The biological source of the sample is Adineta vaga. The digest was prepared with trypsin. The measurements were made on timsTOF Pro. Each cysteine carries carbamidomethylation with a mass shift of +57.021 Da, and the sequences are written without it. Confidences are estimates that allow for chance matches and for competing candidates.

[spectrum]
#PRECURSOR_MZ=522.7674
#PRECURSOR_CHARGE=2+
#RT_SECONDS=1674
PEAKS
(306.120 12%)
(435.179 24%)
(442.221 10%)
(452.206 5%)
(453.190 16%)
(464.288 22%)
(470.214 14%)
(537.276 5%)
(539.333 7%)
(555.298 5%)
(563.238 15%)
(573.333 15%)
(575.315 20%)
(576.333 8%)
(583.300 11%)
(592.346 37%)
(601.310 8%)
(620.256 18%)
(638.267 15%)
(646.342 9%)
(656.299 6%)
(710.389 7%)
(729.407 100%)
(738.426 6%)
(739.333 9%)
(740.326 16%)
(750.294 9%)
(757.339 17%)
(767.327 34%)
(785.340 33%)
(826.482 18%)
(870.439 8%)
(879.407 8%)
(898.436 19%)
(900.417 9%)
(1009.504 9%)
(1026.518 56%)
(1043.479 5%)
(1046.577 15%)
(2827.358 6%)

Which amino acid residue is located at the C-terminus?
K, lysine.

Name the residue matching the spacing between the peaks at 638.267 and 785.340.
The separation is 147.073, consistent with phenylalanine (F) at residue mass 147.068.

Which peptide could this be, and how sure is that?
  EWHQGFLK, probability 0.99

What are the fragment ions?
- y4, 464.288
- y5 +Q, 592.346
- y6 +H, 729.407
- b3 +EWH, 453.190
- b5 +QG, 638.267
- b6 +F, 785.340
- b3-H2O, 435.179
- b4-H2O, 563.238
- b5-H2O, 620.256
- b6-H2O, 767.327
- internal WHQ, 452.206
- internal HQGF, 470.214

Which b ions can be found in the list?
b3, b5 and b6.

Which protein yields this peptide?
EF-hand domain-containing protein (XAT740_LOCUS23844, A0A814Y0C9, Adineta ricciae), residues 36 to 43 (other genes whose proteins hold it: 4).

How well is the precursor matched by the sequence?
Compared with the calculated m/z (522.7667), the error amounts to +1.3 ppm.